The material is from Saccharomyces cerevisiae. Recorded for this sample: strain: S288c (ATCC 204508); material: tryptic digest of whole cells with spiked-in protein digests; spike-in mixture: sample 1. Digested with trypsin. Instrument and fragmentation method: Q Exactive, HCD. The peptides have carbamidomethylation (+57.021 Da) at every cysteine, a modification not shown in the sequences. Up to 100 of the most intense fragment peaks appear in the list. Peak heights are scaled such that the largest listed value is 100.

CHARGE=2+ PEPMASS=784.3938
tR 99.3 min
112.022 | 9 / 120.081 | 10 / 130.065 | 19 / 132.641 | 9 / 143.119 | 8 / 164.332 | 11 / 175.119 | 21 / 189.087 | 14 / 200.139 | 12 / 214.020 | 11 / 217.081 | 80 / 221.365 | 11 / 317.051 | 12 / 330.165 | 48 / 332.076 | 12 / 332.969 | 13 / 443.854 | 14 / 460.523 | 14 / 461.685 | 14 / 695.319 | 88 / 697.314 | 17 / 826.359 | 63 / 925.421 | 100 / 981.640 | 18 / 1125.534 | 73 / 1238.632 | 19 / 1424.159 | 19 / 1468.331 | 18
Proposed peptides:
1) SEIISLVMPMYER (prob. 99%)
Calculated monoisotopic mass: 1566.7786 Da; Share of listed intensity explained: 67%; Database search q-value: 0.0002; From protein: Exocyst complex component EXO70 (EXO70, P19658); Taxon: Saccharomyces cerevisiae; Neutral mass: 1566.773 Da; Order not fixed by the main ion series: S1-E2, S5-L6, P9-E12
Fragment assignments: 175.119 (y1), 189.087 (a2), 217.081 (b2), 330.165 (b3), 695.319 (y5), 826.359 (y6), 925.421 (y7), 1125.534 (y9), 1238.632 (y10)